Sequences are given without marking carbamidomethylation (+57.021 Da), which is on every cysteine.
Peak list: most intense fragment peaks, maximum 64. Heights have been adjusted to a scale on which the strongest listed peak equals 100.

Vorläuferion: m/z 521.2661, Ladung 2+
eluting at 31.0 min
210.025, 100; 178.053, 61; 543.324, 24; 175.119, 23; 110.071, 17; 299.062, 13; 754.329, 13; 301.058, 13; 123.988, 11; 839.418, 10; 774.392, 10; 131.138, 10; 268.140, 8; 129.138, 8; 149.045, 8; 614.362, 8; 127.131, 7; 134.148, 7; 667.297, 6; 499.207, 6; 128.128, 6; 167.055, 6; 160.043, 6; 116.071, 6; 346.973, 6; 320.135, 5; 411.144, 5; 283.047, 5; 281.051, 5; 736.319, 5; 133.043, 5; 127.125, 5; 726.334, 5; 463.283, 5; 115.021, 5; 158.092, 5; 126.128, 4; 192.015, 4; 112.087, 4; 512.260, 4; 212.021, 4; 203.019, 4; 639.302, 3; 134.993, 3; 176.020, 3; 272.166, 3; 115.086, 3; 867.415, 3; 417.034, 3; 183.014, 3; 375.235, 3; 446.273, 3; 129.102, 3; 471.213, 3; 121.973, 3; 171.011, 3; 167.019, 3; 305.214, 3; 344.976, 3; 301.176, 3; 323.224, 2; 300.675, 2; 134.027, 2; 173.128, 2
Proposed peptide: [Gln->pyro-Glu]-QRCAPASIR - 99%
Mods: cyclisation to pyroglutamate on the N-terminus; Formula: C42H72N16O13S; Precursor mass error: -0.9 ppm; Backbone bonds with an ion: 7 of 8; From protein: Alkyldihydroxyacetonephosphate synthase, peroxisomal (Agps, Q8C0I1); Residues the ladder does not order: Q1-R2
Fragment matches:
immonium R-NH3 112.09
immonium C(cam) 133.04
y1-NH3 158.09
y1 175.12
b2 268.14
y5^2 272.17
y3 375.24
b3-NH3 411.14
y4 446.27
a4 471.21
b4 499.21
prec-H2O^2 512.26
y5 543.32
y6 614.36
a6 639.30
b6 667.30
a7 726.33
b7-H2O 736.32
b7 754.33
y7 774.39
a8 839.42
b8 867.42

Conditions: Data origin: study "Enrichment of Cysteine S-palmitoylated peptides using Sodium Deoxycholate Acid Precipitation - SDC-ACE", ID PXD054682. The study covers Acyrthosiphon pisum and Mus musculus. The sample: material: tissue membrane protein fraction (pooled TMT mix of six tissues); tmt channels: kidney, heart, brain, liver, brown adipose tissue, white adipose tissue (2 replicates each), tissue mixture; extract: SDC-ACE enriched de-palmitoylated peptides; method: TMTpro labelling, high pH RP fractionation, Orbitrap Exploris 480, HCD; fraction: high pH fraction 01. For digestion, trypsin was used. Ions fragmented via HCD.